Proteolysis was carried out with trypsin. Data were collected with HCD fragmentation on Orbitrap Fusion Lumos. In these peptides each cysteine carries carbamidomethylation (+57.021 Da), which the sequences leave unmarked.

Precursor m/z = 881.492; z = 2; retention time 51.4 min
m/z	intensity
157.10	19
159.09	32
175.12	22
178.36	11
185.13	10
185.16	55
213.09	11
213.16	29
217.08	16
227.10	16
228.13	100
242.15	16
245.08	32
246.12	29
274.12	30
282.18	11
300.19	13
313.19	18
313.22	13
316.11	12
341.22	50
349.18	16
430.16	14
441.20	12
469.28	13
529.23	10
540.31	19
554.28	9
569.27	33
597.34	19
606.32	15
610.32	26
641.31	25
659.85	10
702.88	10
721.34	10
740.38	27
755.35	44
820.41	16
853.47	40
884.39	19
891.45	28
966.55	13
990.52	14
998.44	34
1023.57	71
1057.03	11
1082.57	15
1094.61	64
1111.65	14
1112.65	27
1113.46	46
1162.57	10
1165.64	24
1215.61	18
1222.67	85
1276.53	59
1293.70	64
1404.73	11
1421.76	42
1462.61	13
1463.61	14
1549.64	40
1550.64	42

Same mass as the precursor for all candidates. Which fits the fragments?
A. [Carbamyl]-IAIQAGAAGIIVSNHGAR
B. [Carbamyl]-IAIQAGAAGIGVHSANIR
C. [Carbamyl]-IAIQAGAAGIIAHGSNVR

[Carbamyl]-IAIQAGAAGIIVSNHGAR, choice A. Series b and y, matched ions: 18 for A, 15 for B and 16 for C.

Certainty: 90%
Assignments:
- y1, 175.12
- y5, 554.28
- y6, 641.31
- y7, 740.38
- y8, 853.47
- y9, 966.55
- y10, 1023.57
- y11, 1094.61
- y12, 1165.64
- y13, 1222.67
- y14, 1293.70
- y15, 1421.76
- b1, 157.10
- b2, 228.13
- b3, 341.22
- b4, 469.28
- b5, 540.31
- b6, 597.34
- y15-NH3, 1404.73
- y15-NH3++, 702.88
- a3, 313.22
- int. AI, 185.13
- int. IV-CO, 185.16
- int. IV, 213.16
- int. IQ, 242.15
- int. IVS-H2O, 282.18
- int. IVS, 300.19
- int. AIQ, 313.19